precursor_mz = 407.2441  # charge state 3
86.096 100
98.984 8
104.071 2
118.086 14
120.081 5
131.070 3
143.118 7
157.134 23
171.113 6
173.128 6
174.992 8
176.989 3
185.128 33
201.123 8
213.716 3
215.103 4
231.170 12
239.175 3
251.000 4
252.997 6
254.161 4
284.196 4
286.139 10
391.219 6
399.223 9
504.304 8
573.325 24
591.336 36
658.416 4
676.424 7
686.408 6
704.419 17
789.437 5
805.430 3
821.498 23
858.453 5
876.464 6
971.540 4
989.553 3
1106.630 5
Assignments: y1 (118.086); y2 (231.170); y7 (821.498); y10 (1106.630); b2 (185.128); b3 (284.196); b4 (399.223); b7 (789.437); b9 (989.553); b9-H2O (971.540); a2 (157.134); int AV-CO (143.118); int AV (171.113); int LS-CO (173.128); int LS (201.123); int VD (215.103); int PR (254.161); int AVD (286.139); int PRH (391.219); int PRHL (504.304); int PRHLS (591.336); int PRHLSL (704.419); immonium L/I (86.096)
Top candidate: IAVDPRHLSLV
ID confidence: very high
Elemental formula: C55H94N16O15
Calculated monoisotopic mass: 1218.7085 Da
Explained intensity: 78%
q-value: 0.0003
Species: Homo sapiens
Measured neutral mass: 1218.710 Da
Order taken from the database: P5-H7, L8-S9

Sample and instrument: Species listed for the study: Homo sapiens and Human immunodeficiency virus 1. Take into account that no protease digestion was applied to these peptides. The mass spectrometer was Q Exactive HF.